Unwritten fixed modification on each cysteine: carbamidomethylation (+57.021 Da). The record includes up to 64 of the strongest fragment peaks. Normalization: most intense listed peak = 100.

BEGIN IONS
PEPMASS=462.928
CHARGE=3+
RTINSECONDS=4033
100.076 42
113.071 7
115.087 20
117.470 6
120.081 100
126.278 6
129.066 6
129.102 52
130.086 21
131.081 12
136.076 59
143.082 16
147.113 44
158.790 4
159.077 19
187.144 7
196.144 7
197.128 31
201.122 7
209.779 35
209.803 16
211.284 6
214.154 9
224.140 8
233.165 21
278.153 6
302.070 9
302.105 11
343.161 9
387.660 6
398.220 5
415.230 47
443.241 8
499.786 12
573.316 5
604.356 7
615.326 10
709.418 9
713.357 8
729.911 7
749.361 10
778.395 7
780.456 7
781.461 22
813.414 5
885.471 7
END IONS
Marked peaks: y1 = 147.113, y2++ = 131.081, y4 = 415.230, y8 = 885.471, y8++ = 443.241, y9++ = 499.786, y10++ = 573.316, y1-H2O = 129.102, y1-NH3 = 130.086, b2-H2O = 224.140, b6-H2O = 713.357, a2 = 214.154, internal-LDN = 343.161, F immonium = 120.081
What it could be:
* QIFLDNLKPGNK - 99%
Theoretical neutral mass: 1385.7667 Da
Matched intensity: 44%
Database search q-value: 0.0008
Measured neutral mass: 1385.762 Da

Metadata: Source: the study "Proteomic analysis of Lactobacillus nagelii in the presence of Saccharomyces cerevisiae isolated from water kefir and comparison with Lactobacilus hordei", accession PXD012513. The sample: organism: Liquorilactobacillus hordei; strain: TMW 1.1822; material: whole culture cells; treatment: none (single culture); time: 10 hour; medium: water kefir medium. Proteins were subjected to digestion with trypsin. The measurements used Q Exactive HF as the mass spectrometer and HCD for fragmentation.